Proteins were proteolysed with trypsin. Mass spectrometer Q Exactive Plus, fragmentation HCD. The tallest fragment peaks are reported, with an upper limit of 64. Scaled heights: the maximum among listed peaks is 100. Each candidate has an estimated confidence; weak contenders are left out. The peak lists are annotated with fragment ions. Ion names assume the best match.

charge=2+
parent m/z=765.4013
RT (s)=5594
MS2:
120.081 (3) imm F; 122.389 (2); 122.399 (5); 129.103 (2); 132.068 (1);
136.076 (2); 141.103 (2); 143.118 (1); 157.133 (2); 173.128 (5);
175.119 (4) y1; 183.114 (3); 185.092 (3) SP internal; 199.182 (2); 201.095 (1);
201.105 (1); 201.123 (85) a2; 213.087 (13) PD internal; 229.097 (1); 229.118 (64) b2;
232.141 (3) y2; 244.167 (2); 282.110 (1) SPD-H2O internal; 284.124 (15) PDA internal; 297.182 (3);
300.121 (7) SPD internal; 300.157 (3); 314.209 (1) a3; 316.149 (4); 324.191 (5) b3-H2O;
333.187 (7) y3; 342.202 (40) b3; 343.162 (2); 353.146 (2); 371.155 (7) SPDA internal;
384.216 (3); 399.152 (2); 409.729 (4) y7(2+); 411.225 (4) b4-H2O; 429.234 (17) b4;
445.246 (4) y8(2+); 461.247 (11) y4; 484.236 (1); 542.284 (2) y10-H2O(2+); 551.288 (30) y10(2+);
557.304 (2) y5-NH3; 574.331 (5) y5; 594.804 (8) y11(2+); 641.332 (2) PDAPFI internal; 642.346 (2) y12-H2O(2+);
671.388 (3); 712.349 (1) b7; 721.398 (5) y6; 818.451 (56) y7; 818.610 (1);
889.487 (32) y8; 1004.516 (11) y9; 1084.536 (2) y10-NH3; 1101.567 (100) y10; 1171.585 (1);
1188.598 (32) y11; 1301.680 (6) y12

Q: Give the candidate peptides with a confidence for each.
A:
- DILSPDAPFIQTGR (confidence 99%)

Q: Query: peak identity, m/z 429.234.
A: m/z 429.234: b4, the first 4 residues (DILS), charge 1+.

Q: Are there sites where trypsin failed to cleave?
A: No.

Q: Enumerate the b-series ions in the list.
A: b2, b3, b4 and b7.